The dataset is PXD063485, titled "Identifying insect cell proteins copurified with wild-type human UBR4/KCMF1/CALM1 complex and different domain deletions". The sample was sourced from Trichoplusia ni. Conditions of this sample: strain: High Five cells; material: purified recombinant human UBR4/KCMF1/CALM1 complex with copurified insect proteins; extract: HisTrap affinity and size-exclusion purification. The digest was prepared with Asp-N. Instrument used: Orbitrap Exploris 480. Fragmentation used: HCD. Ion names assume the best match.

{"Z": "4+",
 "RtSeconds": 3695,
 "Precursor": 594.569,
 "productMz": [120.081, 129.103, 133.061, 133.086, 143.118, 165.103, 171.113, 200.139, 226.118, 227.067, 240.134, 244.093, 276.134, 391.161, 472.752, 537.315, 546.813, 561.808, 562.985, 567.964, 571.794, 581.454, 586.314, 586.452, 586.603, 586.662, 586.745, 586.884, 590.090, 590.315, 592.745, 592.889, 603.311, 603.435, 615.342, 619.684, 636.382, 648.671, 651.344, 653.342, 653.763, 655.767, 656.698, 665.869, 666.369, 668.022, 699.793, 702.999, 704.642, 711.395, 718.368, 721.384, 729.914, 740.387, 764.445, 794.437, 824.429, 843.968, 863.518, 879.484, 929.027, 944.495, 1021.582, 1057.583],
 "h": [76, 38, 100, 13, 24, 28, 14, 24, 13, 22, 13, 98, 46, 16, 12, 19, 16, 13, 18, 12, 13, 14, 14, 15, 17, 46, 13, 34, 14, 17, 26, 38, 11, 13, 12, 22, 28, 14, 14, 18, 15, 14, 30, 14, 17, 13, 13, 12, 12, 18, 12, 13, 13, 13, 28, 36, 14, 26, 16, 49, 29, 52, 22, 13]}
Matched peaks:
537.315 y4
636.382 y5 +V
764.445 y6 +Q
863.518 y7 +V
1021.582 y9 +SA
546.813 y10^2 +A
615.342 y11^2 +H
665.869 y12^2 +T
729.914 y13^2 +K
794.437 y14^2 +E
843.968 y15^2 +V
562.985 y15^3
879.484 y16^2 +A
586.662 y16^3
929.027 y17^2 +V
619.684 y17^3
711.395 y19^3 +FQ
244.093 b2 +DQ
391.161 b3 +F
1057.583 y19-H2O^2
227.067 b2-NH3
590.315 precursor-NH3^4
143.118 internal VA-CO
171.113 internal VA
276.134 internal QF
120.081 imm. F
666.369 y12^2+i
Possible sequences:
* DQFQVAVEKTHASAVQVKYRA	secure
Modifications: none
Calculated mass: 2374.2393 Da
Matched intensity: 50%
Cleavages seen: 15 of 20
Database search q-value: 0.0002
Protein: Triple functional domain protein isoform X1 (LOC113504138, A0A7E5WN24)
Species: Trichoplusia ni
Observed mass: 2374.247 Da